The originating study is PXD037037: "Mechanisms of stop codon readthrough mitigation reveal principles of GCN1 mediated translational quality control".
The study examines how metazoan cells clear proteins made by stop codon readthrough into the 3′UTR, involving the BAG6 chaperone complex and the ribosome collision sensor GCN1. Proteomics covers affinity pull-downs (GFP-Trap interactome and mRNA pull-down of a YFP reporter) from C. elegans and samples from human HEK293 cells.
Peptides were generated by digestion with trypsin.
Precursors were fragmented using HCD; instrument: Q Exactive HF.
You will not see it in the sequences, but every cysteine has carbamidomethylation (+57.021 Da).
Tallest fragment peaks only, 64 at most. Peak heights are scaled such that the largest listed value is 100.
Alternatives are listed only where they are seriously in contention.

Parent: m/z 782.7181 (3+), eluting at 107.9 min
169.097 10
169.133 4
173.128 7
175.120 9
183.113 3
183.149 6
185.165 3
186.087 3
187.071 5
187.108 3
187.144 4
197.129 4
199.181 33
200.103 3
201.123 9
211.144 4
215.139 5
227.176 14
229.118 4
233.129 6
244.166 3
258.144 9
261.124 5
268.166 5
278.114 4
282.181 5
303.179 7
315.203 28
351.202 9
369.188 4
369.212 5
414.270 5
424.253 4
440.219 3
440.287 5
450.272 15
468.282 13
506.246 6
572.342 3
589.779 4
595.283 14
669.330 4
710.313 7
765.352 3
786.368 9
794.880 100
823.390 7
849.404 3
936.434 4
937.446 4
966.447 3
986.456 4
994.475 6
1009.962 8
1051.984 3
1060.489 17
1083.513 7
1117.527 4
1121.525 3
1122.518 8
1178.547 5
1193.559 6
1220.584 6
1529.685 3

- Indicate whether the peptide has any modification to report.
  No, none.

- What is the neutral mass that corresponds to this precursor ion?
  The m/z less the proton mass (1.00728), all multiplied by 3, is 2345.132 Da.

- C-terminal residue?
  R, arginine.

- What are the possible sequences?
  LLTSDIDPRDHPYIDYEAGR
Estimated confidence: secure
Also possible: n/a

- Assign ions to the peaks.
  175.12: y1 | 303.18: y3 | 595.28: y5 | 710.31: y6 | 823.39: y7 | 986.46: y8 | 1083.51: y9 | 1220.58: y10 | 794.88: y13++ | 966.45: y16++ | 1009.96: y17++ | 1060.49: y18++ | 227.18: b2 | 786.37: y13-NH3++ | 1051.98: y18-NH3++ | 199.18: a2 | 187.14: int LT-CO | 197.13: int LT-H2O | 201.12: int DI-CO | 215.14: int LT | 229.12: int DI | 233.13: int PY-CO | 261.12: int PY | 369.19: int DPR | 506.25: int PRDH

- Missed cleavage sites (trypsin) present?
  Cleavage did not occur after R9; the total is 1.